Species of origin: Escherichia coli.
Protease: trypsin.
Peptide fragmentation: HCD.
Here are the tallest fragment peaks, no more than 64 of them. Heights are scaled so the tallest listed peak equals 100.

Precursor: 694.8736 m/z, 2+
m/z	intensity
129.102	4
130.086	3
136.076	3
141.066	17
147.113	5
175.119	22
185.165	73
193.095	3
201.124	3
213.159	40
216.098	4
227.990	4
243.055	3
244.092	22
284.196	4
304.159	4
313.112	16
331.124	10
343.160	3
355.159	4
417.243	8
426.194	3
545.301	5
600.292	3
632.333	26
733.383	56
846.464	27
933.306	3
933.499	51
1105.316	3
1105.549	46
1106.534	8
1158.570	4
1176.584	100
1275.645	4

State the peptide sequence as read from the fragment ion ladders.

The precursor's neutral mass is 1387.733 Da, given m/z 694.8736 and charge 2+.

y series (read from the C-terminus; start 19.018, water plus a proton):
y1 175.119: +156.101 = R
y2 304.159: +129.040 = E
y3 417.243: +113.084 = L/I
y4 545.301: +128.058 = Q
y5 632.333: +87.032 = S
y6 733.383: +101.050 = T
y7 846.464: +113.081 = L/I
y8 933.499: +87.035 = S
y9 1105.549: +172.050 = D(+57.02)
y10 1176.584: +71.035 = A
y11 1275.645: +99.061 = V
From the final y ion to the full peptide (MH+): 113.09 = L/I

b ions: N-terminus first, starting mass one proton (1.007):
b2 213.159: +212.152 = maybe L/I + V; order not shown
b3 284.196: +71.037 = A

So the match is LVAD[Carbamidomethyl]SITSQLER, and its mass works out to 1387.731 Da. Caveat: nothing in these steps tells L from I.

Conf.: 0.90
Ions assigned:
y1	175.119
a2	185.165
int. SI	201.124
b2	213.159
int. SQ	216.098
int. AD[Carbamidomethyl]	244.092
b3	284.196
y2	304.159
int. AD[Carbamidomethyl]S-H2O	313.112
int. AD[Carbamidomethyl]S	331.124
int. VAD[Carbamidomethyl]	343.160
y3	417.243
y4	545.301
y5	632.333
y6	733.383
y7	846.464
y8	933.499
y9	1105.549
y10-H2O	1158.570
y10	1176.584
y11	1275.645